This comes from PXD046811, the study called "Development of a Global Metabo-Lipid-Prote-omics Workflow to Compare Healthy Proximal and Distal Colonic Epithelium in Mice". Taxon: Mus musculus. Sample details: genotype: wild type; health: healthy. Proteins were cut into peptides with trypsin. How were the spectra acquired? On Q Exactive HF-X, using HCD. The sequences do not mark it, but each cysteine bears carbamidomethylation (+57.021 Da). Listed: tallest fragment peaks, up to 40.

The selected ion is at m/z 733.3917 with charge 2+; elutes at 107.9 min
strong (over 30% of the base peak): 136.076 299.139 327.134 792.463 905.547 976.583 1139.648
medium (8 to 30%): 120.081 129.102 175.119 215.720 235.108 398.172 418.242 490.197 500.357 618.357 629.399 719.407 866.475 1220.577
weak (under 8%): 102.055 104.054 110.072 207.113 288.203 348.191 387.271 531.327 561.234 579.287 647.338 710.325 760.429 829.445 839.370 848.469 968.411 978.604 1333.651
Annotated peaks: y1 +R 175.119 | y2 +I 288.203 | y3 +V 387.271 | y4 +L 500.357 | y5 +E 629.399 | y6 +Y 792.463 | y7 +L 905.547 | y8 +A 976.583 | y9 +Y 1139.648 | b2 +YY 327.134 | b3 +Y 490.197 | b4 +A 561.234 | a2 299.139 | internal YA-CO 207.113 | internal YA 235.108 | internal YAL 348.191 | internal YYA 398.172 | immonium E 102.055 | immonium Y 136.076
Proposed sequence: YYYALYELVIR
Certainty: confident
Not ruled out: none close
PTMs: none | Formula: C73H104N14O18 | Calculated monoisotopic mass: 1464.7653 Da | Error: +2.4 ppm | Intensity explained: 74% | Backbone bonds with an ion: 9 of 10 | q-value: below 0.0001 | Protein match: Laminin subunit beta-2 (Lamb2, Q61292) | Organism: Mus musculus | Order not shown by the fragments: none